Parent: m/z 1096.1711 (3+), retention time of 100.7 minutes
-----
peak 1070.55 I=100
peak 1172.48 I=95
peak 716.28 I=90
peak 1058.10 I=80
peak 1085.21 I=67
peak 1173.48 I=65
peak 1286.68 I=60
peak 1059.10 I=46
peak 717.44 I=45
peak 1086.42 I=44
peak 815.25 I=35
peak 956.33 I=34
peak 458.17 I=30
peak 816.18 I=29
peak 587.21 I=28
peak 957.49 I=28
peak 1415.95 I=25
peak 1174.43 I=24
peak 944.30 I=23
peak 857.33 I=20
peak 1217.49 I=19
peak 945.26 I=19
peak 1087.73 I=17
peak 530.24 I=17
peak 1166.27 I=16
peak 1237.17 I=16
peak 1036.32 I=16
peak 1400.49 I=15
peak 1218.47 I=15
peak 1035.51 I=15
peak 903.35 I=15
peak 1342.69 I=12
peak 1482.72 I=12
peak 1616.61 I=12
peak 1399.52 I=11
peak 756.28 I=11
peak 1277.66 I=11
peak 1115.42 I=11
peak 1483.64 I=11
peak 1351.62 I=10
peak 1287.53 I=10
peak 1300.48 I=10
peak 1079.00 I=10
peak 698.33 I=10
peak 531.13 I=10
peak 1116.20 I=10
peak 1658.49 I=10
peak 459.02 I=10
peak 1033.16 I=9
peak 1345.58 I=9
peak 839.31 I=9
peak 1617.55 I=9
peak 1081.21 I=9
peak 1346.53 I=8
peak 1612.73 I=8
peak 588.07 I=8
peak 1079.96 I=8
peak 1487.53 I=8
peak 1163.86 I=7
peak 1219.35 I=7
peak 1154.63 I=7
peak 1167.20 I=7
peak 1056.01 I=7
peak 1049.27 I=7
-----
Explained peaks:
y4	458.17
y5	587.21
y6	716.28
y7	815.25
y8	944.30
y10	1217.49
y11	1345.58
y15²⁺	903.35
y19²⁺	1058.10
y21²⁺	1166.27
b2	530.24
b4	756.28
b5	857.33
b6	956.33
b8	1172.48
b12	1482.72
b17²⁺	1035.51
b18²⁺	1115.42
b5-H2O	839.31
b8-H2O	1154.63
y4 13C	459.02
y5 13C	588.07
y6 13C	717.44
b8 13C	1173.48
y10 13C	1218.47
y11 13C	1346.53
b12 13C	1483.64
Proposed peptide: (+229.16)-WNPETVESPGGVEDSQQC(+57.02)LEVEEGPER
Assignment confidence: 0.99
Other candidates: none
Formula: C135[13C]4H213N36[15N]O53S | Theoretical neutral mass: 3285.4935 Da | Error: -0.6 ppm | Share of listed intensity explained: 51% | Protein's organism: Mus musculus | Precursor neutral mass: 3285.491 Da

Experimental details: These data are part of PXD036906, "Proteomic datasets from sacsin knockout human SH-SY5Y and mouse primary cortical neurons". Derived from Mus musculus. Digestion of the proteins employed trypsin. Fragmentation method: CID. Fragments were measured at unit resolution, so match them within 0.5 m/z.